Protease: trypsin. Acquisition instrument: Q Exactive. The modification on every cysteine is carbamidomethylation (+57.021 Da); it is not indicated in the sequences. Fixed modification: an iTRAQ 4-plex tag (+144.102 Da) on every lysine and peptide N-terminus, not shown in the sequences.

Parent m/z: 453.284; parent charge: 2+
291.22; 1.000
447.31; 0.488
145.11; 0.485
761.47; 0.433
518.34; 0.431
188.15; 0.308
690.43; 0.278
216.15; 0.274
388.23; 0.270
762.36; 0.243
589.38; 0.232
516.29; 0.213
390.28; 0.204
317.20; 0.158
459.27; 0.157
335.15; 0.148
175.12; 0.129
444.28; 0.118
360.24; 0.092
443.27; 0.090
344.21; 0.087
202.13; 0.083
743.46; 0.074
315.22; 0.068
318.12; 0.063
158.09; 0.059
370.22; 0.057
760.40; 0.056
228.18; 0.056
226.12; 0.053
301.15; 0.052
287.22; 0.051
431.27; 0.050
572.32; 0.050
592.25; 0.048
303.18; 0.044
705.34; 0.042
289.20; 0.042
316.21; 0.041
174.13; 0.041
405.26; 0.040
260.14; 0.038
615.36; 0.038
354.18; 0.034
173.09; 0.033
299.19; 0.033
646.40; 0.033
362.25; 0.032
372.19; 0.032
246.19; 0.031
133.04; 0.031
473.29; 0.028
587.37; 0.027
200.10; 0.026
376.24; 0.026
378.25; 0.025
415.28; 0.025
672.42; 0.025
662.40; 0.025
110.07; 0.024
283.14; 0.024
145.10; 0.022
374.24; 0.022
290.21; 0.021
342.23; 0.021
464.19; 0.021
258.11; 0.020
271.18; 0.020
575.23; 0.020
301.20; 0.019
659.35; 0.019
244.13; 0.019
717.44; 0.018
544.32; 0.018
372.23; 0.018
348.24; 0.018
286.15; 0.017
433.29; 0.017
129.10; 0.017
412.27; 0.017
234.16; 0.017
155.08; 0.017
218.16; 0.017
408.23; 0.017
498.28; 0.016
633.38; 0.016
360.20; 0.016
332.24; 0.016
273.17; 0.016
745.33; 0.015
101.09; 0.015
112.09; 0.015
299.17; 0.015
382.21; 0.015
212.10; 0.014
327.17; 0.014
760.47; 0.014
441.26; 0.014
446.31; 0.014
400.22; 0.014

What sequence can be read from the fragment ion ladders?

The neutral mass is 904.553 Da for the 2+ precursor at m/z 453.284.

y series, C-terminal end first, starting from the mass of water plus a proton (19.018):
y1 291.22: +272.20 = K(+144.10)
y2 390.28: +99.06 = V
y3 447.31: +57.03 = G
y4 518.34: +71.03 = A
y5 589.38: +71.04 = A
y6 690.43: +101.05 = T
From the final y ion to the whole peptide (MH+): 215.13 = A with the terminal +144.10

b ladder from the N-terminus, baseline proton = 1.007:
b1 216.15: +215.14 = A with the terminal +144.10
b2 317.20: +101.05 = T
b3 388.23: +71.03 = A
b4 459.27: +71.04 = A
b5 516.29: +57.02 = G
b6 615.36: +99.07 = V
Going from the last b ion to the whole peptide (MH+ minus water): 272.19 = K(+144.10)

Assigned peptide ATAAGVK, theoretical mass 904.559 Da.

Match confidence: 99%
Annotated peaks:
| m/z | ion |
|---|---|
| 291.22 | y1 |
| 447.31 | y3 |
| 145.11 | tag ion |
| 518.34 | y4 |
| 188.15 | a1 |
| 690.43 | y6 |
| 216.15 | b1 |
| 388.23 | b3 |
| 589.38 | y5 |
| 516.29 | b5 |
| 390.28 | y2 |
| 317.20 | b2 |
| 459.27 | b4 |
| 444.28 | parent-H2O^2 |
| 360.24 | a3 |
| 370.22 | b3-H2O |
| 226.12 | internal-TAA-H2O |
| 301.15 | internal-TAAG |
| 431.27 | a4 |
| 289.20 | a2 |
| 615.36 | b6 |
| 173.09 | internal-TA |
| 299.19 | b2-H2O |
| 587.37 | a6 |
| 200.10 | internal-AAG |
| 672.42 | y6-H2O |
| 145.10 | internal-TA-CO |
| 244.13 | internal-TAA |
| 155.08 | internal-TA-H2O |
| 498.28 | b5-H2O |
| 299.17 | internal-AAGV |
| 441.26 | b4-H2O |